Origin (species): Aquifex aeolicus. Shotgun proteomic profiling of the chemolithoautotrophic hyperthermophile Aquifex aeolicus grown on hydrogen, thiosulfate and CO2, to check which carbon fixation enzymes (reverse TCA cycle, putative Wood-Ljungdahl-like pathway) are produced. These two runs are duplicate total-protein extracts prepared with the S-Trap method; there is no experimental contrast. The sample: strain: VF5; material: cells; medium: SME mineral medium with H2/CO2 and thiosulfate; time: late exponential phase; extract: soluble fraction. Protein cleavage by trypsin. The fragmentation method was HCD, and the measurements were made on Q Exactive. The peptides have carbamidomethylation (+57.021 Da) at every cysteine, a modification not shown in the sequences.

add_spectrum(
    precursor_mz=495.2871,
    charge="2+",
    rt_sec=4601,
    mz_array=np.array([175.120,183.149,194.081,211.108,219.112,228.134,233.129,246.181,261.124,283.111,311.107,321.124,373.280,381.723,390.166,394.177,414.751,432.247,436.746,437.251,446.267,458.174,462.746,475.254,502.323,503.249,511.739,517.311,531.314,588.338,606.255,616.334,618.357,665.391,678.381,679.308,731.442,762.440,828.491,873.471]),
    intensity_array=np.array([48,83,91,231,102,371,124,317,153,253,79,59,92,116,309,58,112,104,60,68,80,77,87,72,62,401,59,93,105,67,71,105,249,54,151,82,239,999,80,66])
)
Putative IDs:
1. VQPYELIK, probability 98%
Bonds covered: 4 of 7
Protein: Oxygen-independent coproporphyrinogen III oxidase (hemN, O67886)
Residues: 185-192
Order not fixed by the main ion series: V1-Q2, L6-K8
What each peak is: y6 762.44, PYEL internal 503.25, b2 228.13, PYE internal 390.17, b2-NH3 211.11, y6^2+ 381.72, PYELI internal 616.33, y3 373.28, y7-H2O^2+ 13C 437.25, y7-NH3 873.47, y4 502.32, y7-H2O^2+ 436.75, y5 665.39
Probably mixed in: M[+15.9949]YFVADVK (2+), giving y2 246.18, b2 311.11, y4 432.25, b3 458.17, y5 531.31, y6 678.38